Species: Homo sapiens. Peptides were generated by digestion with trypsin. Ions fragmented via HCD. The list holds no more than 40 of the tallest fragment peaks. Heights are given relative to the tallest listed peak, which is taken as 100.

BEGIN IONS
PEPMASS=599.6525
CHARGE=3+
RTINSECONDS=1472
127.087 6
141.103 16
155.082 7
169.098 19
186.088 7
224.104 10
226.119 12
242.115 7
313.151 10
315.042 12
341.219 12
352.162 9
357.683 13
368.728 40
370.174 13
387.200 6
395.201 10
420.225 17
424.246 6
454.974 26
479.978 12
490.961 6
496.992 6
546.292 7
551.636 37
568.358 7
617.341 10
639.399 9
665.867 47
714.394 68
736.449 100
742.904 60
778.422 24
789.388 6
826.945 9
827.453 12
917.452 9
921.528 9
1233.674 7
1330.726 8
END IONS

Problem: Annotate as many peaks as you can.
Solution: {"341.219": "y3+", "568.358": "y5+", "639.399": "y6+", "736.449": "y7+", "368.728": "y7++", "921.528": "y9+", "1233.674": "y12+", "617.341": "y12++", "1330.726": "y13+", "665.867": "y13++", "714.394": "y14++", "742.904": "y15++", "778.422": "y16++", "826.945": "y17++", "551.636": "y17+++", "242.115": "b3+", "313.151": "b4+", "370.174": "b5+", "424.246": "y8-NH3++", "224.104": "b3-H2O+", "352.162": "b5-H2O+", "127.087": "internal GP-CO", "141.103": "internal PA-CO", "155.082": "internal GP", "169.098": "internal PA", "186.088": "internal QG", "226.119": "internal QP", "420.225": "internal PAGPP", "827.453": "y17++ iso1"}

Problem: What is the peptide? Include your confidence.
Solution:
1. GSPAGPPPSQGQPAARPPK, probability 99%